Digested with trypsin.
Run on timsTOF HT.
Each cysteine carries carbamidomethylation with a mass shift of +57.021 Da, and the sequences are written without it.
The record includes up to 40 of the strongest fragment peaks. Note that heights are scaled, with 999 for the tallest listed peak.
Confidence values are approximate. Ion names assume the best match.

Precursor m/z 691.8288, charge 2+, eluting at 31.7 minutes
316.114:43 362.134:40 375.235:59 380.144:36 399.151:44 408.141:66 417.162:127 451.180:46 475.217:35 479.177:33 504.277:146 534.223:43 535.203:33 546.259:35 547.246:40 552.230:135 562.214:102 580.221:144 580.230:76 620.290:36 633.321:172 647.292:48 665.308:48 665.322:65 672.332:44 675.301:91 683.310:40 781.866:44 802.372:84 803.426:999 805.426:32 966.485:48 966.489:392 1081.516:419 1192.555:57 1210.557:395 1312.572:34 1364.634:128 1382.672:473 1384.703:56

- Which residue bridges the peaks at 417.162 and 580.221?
  The difference is 163.059, which corresponds to tyrosine (Y), residue mass 163.063.

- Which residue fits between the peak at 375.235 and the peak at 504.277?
  It works out to 129.042, which fits glutamate (E) (residue mass 129.043).

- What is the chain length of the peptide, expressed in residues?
  It has 12 residues.

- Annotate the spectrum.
  375.235 is y3 +VTR; 504.277 is y4 +E; 633.321 is y5 +Q(deam); 803.426 is y7 +LG; 966.489 is y8 +Y; 1081.516 is y9 +D; 1210.557 is y10 +E; 417.162 is b4; 580.221 is b5 +Y; 672.332 is y6-H2O; 1192.555 is y10-H2O; 399.151 is b4-H2O; 562.214 is b5-H2O; 675.301 is b6-H2O; 552.230 is a5; 683.310 is parent-NH3++; 316.114 is internal-AED; 408.141 is internal-EDY; 479.177 is internal-AEDY

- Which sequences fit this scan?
  * TAEDYLGQ(deam)EVTR	99%

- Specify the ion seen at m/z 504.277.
  m/z 504.277, ion y4, the last 4 residues (EVTR), charge 1+.

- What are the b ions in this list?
  b4 and b5.

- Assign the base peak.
  The peak at m/z 803.426 belongs to y7, i.e. the last 7 residues (LGQEVTR), charge 1+.

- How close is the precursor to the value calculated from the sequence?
  The m/z calculates to 691.8253, so the error is +5.0 ppm.